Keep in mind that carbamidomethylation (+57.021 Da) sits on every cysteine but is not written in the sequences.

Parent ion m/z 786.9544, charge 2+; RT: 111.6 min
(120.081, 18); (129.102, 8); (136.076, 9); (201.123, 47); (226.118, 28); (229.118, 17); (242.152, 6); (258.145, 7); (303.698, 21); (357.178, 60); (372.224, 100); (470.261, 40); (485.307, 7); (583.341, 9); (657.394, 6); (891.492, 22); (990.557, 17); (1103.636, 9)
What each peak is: 120.081 -> F immonium, 129.102 -> y_1-H2O, 201.123 -> a_2, 226.118 -> internal PQ, 229.118 -> b_2, 242.152 -> internal IQ, 258.145 -> y_2-NH3, 357.178 -> b_3, 372.224 -> y_3, 470.261 -> b_4, 485.307 -> y_4, 583.341 -> b_5, 657.394 -> y_6, 891.492 -> y_8, 990.557 -> y_9, 1103.636 -> y_10
Leading candidate: DIQLLVFSATIPQK (high)
PTMs: none; Theoretical neutral mass: 1571.8923 Da; Precursor error: +1.2 ppm; Intensity explained: 93%; Protein match: DEAD-box ATP-dependent RNA helicase CshB (cshB, A0AAX1JZX5); Precursor neutral mass: 1571.894 Da; Stretches of unproven order: D1-I2, F7-S8, A9-T10, P12-K14

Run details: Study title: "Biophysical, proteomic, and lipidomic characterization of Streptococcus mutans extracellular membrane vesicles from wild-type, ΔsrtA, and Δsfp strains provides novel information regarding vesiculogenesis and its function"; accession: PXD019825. The analysed material came from Streptococcus mutans serotype C. The sample: material: cytoplasmic membrane; medium: Terleckyj defined medium; genotype: sfp deletion. Protease used: trypsin. Instrument of acquisition: Q Exactive HF.